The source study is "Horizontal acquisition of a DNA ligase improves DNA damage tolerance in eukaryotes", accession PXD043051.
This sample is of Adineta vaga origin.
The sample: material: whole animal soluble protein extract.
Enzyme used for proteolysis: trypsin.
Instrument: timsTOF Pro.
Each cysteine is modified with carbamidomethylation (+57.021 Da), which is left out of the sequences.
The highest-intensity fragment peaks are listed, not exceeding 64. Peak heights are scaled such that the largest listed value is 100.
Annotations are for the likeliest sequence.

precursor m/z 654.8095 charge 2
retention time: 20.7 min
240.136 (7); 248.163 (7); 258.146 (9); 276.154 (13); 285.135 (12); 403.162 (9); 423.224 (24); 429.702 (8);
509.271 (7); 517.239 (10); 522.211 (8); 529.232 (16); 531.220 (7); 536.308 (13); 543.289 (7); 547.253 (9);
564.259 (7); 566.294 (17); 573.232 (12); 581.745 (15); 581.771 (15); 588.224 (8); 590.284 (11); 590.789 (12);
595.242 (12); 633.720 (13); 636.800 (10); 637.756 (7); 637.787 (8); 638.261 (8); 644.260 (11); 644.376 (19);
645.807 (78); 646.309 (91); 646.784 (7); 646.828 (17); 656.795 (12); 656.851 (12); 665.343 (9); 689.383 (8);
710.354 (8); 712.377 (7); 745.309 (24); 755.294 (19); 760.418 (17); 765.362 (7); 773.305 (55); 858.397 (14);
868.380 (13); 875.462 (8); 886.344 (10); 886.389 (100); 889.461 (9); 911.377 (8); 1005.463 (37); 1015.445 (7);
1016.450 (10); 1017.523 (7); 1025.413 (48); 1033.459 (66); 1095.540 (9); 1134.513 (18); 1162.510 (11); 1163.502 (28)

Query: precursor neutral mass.
1307.604 Da; that is (m/z − 1.00728) times 2.

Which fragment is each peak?
276.154 → y2
423.224 → y3
536.308 → y4
665.343 → y5
590.284 → y9^2
529.232 → b4
644.260 → b5
773.305 → b6
886.389 → b7
1033.459 → b8
517.239 → b8^2
1162.510 → b9
581.745 → b9^2
258.146 → y2-H2O
581.771 → y9-NH3^2
755.294 → b6-H2O
868.380 → b7-H2O
1015.445 → b8-H2O
573.232 → b9-NH3^2
745.309 → a6
858.397 → a7
1005.463 → a8
645.807 → precursor-H2O^2
590.789 → y9^2 isotope
646.309 → precursor-H2O^2 isotope

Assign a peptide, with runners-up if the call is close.
#1 EQDRDELFEK, 0.99

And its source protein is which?
Dynamin-like GTPase OPA1, mitochondrial (EDS130_LOCUS10374, A0A813S331, Adineta ricciae), residues 519 to 528 (not unique: other genes encoding it, 19).

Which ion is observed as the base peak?
The signal at m/z 886.389 corresponds to b7, namely the first 7 residues (EQDRDEL), charge 1+.

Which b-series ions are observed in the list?
b4, b5, b6, b7, b8 and b9.